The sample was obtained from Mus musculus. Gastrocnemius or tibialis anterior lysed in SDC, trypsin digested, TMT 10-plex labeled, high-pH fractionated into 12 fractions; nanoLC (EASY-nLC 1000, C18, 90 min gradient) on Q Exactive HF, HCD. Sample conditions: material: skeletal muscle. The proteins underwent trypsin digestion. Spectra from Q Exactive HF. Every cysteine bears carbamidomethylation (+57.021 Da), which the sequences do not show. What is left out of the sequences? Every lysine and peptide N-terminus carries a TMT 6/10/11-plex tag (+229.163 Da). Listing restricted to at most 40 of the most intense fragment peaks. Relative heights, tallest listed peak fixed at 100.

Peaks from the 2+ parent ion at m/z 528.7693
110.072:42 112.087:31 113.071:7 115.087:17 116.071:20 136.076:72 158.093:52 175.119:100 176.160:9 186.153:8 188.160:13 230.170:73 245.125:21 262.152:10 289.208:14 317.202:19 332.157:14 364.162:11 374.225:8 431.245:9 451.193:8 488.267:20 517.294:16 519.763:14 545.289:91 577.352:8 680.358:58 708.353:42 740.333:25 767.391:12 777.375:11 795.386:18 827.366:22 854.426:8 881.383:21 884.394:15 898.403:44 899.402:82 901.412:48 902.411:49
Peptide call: SGGGGYSSR (0.99)
Molecular formula: C40[13C]4H70N13[15N]O16
Error: +3.9 ppm
Intensity explained: 63%
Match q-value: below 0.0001
Source protein: Serine/arginine-rich splicing factor 6 (Srsf6, Q3TWW8)
Protein's organism: Mus musculus
Residues whose order the peaks leave open: none
Peak identities:
y(1)	175.119
y(2)	262.152
y(8)	740.333
b(1)	317.202
b(2)	374.225
b(3)	431.245
b(4)	488.267
b(5)	545.289
b(6)	708.353
b(7)	795.386
y(1)-NH3	158.093
y(2)-NH3	245.125
y(3)-NH3	332.157
b(7)-H2O	777.375
a(1)	289.208
a(5)	517.294
a(6)	680.358
a(7)	767.391
precursor-H2O++	519.763
Imm-R-NH3	112.087
Imm-Y	136.076
tag ion	230.170